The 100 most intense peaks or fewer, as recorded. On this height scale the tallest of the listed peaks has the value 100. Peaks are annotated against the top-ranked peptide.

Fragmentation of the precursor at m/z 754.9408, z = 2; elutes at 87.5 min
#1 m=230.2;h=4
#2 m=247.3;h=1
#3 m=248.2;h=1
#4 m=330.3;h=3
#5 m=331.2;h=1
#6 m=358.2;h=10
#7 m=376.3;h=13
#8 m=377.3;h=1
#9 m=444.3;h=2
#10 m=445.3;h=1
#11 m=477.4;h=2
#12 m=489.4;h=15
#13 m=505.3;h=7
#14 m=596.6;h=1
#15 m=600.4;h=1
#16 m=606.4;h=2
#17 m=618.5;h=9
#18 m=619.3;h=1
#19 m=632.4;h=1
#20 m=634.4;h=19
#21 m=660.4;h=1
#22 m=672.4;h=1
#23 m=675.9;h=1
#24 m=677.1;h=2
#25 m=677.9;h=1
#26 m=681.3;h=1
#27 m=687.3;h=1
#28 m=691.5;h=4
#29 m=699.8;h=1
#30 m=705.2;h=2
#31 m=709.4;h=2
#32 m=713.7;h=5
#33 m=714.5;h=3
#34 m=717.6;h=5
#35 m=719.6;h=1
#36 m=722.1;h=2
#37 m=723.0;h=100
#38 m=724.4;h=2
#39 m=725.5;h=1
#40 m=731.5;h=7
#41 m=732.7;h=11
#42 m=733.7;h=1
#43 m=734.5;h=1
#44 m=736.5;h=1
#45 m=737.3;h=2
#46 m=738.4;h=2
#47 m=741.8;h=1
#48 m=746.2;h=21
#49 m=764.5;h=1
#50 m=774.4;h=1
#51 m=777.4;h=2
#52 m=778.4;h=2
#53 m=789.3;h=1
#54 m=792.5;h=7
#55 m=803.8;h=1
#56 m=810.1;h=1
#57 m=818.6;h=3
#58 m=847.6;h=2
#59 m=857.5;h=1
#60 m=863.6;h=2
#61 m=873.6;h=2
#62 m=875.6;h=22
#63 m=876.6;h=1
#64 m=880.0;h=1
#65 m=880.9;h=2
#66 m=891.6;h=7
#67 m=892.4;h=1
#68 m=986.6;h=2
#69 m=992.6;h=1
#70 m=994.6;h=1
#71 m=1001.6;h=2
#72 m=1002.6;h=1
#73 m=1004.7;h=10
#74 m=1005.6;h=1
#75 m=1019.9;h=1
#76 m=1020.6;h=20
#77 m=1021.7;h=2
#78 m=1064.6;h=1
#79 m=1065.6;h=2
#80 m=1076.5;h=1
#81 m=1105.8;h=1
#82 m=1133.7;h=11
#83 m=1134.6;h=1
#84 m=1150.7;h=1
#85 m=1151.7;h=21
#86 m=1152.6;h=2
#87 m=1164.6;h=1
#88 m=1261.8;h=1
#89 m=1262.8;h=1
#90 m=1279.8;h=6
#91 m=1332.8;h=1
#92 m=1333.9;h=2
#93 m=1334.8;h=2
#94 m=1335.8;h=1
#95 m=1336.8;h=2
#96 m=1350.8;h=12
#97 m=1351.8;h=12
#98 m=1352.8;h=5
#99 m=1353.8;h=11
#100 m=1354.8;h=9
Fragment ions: y1 +K(tmt) = 376.3 | y2 +I = 489.4 | y3 +E = 618.5 | y4 +V = 717.6 | y5 +T = 818.6 | y6 +G = 875.6 | y7 +E = 1004.7 | y8 +F = 1151.7 | b1 +(tmt)-Q = 358.2 | b2 +F = 505.3 | b3 +E = 634.4 | b4 +G = 691.5 | b5 +T = 792.5 | b6 +V = 891.6 | b7 +E = 1020.6 | b8 +I = 1133.7 | b6-H2O = 873.6 | a1 = 330.3 | a2 = 477.4 | a3 = 606.4 | parent-H2O²⁺ = 746.2 | y1 13C = 377.3 | y3 13C = 619.3 | y6 13C = 876.6 | b6 13C = 892.4 | y7 13C = 1005.6 | b7 13C = 1021.7 | b8 13C = 1134.6 | y8 13C = 1152.6
Putative peptide: (tmt)-QFEGTVEIK(tmt)
How sure: 0.99
Modified residues: a TMT 6/10/11-plex tag on the N-terminus and a TMT 6/10/11-plex tag on K9; Formula: C63[13C]8H115N13[15N]2O20; Theoretical neutral mass: 1507.8652 Da; Precursor error: +1.2 ppm; Backbone bonds with an ion: 8 of 8; Source protein: Breast cancer type 2 susceptibility protein (BRCA2, P51587); Order taken from the database: none

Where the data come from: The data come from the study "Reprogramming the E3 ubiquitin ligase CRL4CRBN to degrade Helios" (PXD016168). The sample was sourced from Homo sapiens. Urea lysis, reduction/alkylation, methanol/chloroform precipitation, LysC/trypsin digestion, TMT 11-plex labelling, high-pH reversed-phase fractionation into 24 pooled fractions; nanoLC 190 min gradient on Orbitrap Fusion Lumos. Digestion protease: trypsin. Spectra were recorded on Orbitrap Fusion Lumos using CID fragmentation. MS2 resolution: low (0.5 m/z tolerance).